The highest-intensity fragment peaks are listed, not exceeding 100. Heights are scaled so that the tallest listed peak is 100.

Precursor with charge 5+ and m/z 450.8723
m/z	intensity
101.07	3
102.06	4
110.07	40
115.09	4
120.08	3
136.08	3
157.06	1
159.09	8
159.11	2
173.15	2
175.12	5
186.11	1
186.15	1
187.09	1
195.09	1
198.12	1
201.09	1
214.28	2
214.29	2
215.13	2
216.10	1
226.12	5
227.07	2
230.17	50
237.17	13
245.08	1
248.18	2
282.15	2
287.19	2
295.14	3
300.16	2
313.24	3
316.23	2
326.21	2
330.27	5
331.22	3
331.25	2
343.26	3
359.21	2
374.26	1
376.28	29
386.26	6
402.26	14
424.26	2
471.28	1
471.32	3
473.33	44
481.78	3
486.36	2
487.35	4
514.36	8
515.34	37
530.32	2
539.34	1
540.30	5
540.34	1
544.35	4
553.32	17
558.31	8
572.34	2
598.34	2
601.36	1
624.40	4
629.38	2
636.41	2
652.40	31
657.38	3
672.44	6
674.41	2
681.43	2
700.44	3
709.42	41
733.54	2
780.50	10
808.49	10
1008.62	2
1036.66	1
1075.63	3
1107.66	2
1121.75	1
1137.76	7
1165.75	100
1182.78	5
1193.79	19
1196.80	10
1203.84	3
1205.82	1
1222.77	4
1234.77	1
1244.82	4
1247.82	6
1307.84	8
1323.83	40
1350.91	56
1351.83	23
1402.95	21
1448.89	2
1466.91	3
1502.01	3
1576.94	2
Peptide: (+229.16)-TALHGVK(+229.16)WPQSNPK(+229.16)
Confidence in the match: 0.99
Mods: a TMT 6/10/11-plex tag on the N-terminus, a TMT 6/10/11-plex tag on K7 and a TMT 6/10/11-plex tag on K14
Monoisotopic mass: 2249.3253 Da
Precursor error: -0.1 ppm
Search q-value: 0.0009
Source protein: Apoptotic chromatin condensation inducer in the nucleus (ACIN1, Q9UKV3)
Location: 1067-1080
Observed mass: 2249.325 Da
Ion assignments: 101.07 is Q immonium; 110.07 is H immonium; 159.09 is W immonium; 195.09 is int(HG); 198.12 is int(PQ-28); 216.10 is int(QS); 226.12 is int(PQ); 230.17 is cleaved tag; 237.17 is y2^2; 331.22 is b1; 374.26 is a2; 376.28 is y1; 402.26 is b2; 473.33 is y2; 487.35 is a3; 514.36 is int(GVK(+229.16)); 515.34 is b3; 544.35 is int(K(+229.16)W); 624.40 is a4; 652.40 is b4; 657.38 is y4-17; 674.41 is y4; 681.43 is a5; 700.44 is int(GVK(+229.16)W); 709.42 is b5; 780.50 is a6; 808.49 is b6; 1137.76 is a7; 1165.75 is b7; 1323.83 is a8; 1351.83 is b8; 1448.89 is b9; 1576.94 is b10

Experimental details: The biological material was derived from Homo sapiens. The sample: strain: iPSC line with NKX2-1 GFP and SFTPC tdTomato reporters; material: iPSC-derived alveolar epithelial type 2 cells; genotype: doxycycline-inducible KRAS G12D in AAVS1; extract: whole proteome; tmt mix: doxycycline vs vehicle. Cleavage enzyme: trypsin. The instrument was Q Exactive HF-X. The software merged each recognised isotope cluster into one peak at charge 1.